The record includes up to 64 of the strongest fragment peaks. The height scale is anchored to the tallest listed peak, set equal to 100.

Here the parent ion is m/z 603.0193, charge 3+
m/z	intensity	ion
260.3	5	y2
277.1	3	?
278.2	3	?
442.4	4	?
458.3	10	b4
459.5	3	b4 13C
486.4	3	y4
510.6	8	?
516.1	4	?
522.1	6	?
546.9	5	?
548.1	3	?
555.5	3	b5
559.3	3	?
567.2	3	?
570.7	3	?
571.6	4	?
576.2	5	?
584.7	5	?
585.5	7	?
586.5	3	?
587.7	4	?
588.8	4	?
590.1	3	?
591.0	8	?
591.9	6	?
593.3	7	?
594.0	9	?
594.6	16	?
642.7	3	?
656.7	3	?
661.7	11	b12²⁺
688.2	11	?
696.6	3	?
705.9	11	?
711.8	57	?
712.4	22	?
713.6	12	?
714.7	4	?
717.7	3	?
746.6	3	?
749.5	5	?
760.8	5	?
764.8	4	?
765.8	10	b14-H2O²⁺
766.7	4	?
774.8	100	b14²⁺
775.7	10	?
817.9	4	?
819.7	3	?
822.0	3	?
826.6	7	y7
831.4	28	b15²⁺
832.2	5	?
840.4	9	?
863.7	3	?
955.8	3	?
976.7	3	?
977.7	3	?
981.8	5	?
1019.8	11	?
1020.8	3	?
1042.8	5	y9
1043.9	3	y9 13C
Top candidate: RTSLPPLSELARPELK - 0.99
PTMs: none
Chemical formula: C80H139N23O24
Matched intensity: 36%
Bond coverage: 7 of 15
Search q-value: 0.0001
Measured neutral mass: 1806.036 Da
Stretches of unproven order: R1-L4, P6-L7, S8-E9, L10-R12, P13-E14

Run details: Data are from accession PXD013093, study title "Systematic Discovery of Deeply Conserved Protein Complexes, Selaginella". Material from Selaginella moellendorffii was analysed. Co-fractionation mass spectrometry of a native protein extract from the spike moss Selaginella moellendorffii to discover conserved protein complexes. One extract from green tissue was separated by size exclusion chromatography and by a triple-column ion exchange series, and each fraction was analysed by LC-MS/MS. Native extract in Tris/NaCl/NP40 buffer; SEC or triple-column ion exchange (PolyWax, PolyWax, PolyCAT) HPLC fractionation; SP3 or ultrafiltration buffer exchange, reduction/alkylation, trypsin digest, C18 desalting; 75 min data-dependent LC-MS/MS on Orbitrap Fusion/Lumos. Sample conditions: run type: fraction series; material: green tissue; extract: native protein extract, size exclusion chromatography; fraction: SEC fraction 20. Protease used: trypsin. Instrument used: Orbitrap Fusion Lumos. The fragment scans are low resolution (about ±0.5 m/z).